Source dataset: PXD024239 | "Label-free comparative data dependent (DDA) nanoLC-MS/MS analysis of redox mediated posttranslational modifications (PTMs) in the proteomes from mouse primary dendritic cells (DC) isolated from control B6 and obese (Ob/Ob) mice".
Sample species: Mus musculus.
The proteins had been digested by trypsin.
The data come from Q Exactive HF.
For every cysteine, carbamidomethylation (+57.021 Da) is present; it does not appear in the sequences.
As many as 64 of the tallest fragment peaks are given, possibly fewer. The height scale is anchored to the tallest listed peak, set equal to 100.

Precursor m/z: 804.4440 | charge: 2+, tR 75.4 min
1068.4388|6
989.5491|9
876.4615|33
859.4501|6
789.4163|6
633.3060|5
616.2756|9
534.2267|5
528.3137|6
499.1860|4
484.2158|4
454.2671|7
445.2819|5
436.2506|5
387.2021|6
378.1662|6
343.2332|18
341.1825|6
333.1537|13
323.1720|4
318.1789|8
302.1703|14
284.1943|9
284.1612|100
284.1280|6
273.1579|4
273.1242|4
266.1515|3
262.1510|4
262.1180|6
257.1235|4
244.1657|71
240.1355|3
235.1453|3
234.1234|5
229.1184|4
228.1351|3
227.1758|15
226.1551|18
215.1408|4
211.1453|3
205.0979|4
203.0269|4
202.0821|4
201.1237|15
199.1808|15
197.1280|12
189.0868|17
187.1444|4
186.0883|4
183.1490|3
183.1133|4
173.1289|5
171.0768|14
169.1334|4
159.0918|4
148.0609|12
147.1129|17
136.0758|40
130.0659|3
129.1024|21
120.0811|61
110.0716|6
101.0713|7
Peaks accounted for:
- y1 +K, 147.1129
- y2 +P, 244.1657
- y3 +V, 343.2332
- y5 +GQ, 528.3137
- y7 +NF, 789.4163
- y8 +S, 876.4615
- y9 +I, 989.5491
- b2 +ST, 189.0868
- b3 +I, 302.1703
- y1-H2O, 129.1024
- y2-H2O, 226.1551
- b2-H2O, 171.0768
- b3-H2O, 284.1612
- b5-H2O, 454.2671
- internal VP-CO, 169.1334
- internal IS-CO, 173.1289
- internal IS-H2O, 183.1133
- internal GQ, 186.0883
- internal TI-CO, 187.1444
- internal VP, 197.1280
- internal IL-CO, 199.1808
- internal IS, 201.1237
- internal SN, 202.0821
- internal GF, 205.0979
- internal TI, 215.1408
- internal IL, 227.1758
- internal QV, 228.1351
- internal NF-CO, 234.1234
- internal NF, 262.1180
- internal ILG, 284.1943
- internal LGF, 318.1789
- internal FGQ, 333.1537
- imm. Q, 101.0713
- imm. F, 120.0811
Best hit: STILGFISNFGQVPK - 0.99
Backbone bonds with an ion: 9 of 14
Protein's organism: Mus musculus
Neutral mass: 1606.873 Da
Stretches of unproven order: S1-T2, L4-F6, N9-F10, G11-Q12